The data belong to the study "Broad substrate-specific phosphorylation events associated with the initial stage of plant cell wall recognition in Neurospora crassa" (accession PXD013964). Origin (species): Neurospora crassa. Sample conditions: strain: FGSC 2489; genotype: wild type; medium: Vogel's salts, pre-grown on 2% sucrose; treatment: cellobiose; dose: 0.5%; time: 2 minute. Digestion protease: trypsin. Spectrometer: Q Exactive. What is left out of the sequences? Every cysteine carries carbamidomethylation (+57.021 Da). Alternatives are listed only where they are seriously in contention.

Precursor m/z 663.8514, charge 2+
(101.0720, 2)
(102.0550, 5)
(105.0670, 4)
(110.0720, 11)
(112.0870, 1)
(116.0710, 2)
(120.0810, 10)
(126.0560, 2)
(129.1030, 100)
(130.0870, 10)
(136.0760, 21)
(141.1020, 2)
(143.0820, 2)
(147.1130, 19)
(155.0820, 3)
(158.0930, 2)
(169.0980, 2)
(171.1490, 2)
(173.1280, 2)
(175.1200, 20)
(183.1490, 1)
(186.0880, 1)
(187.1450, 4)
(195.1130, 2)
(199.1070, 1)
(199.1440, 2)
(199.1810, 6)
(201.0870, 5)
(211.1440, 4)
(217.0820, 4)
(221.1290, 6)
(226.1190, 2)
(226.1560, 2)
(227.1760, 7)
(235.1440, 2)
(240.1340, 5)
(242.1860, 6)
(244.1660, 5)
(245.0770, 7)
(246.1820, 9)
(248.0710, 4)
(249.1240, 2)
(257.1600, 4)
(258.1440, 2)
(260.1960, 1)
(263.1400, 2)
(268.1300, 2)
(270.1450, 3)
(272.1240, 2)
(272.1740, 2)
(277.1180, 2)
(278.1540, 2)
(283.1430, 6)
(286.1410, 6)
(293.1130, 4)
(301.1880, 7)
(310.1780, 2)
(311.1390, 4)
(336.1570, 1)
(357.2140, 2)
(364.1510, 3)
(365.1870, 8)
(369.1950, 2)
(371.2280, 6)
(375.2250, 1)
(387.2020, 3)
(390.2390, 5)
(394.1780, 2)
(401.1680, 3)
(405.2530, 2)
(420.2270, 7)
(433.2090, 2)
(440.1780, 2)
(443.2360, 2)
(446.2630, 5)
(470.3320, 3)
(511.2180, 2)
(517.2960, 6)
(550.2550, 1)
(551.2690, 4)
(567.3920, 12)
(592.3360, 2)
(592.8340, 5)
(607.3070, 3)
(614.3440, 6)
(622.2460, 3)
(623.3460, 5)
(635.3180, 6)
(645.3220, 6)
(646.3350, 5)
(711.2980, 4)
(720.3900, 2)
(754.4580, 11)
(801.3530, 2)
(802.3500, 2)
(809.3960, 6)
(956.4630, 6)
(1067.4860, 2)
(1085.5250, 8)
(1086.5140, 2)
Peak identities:
immonium E	102.0550
immonium F	120.0810
y(1)-H2O	129.1030
y(1)-NH3	130.0870
immonium Y	136.0760
y(1)	147.1130
b(2)	242.1860
y(2)	246.1820
int(EAA)	272.1240
y(3)-H2O	357.2140
int(YEA)	364.1510
b(3)	371.2280
y(3)	375.2250
int(EAAE)	401.1680
int(EFY)	440.1780
y(4)	446.2630
int(FYEA)	511.2180
y(5)	517.2960
y(10)++	607.3070
y(6)	646.3350
y(7)	809.3960
y(8)	956.4630
y(9)-H2O	1067.4860
y(9)	1085.5250
Sequences that fit:
#1 IKEFYEAAEVK 99%
Modifications: none; Monoisotopic mass: 1325.6867 Da; Share of listed intensity explained: 45%; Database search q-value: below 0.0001; Precursor neutral mass: 1325.688 Da; Order not fixed by the main ion series: none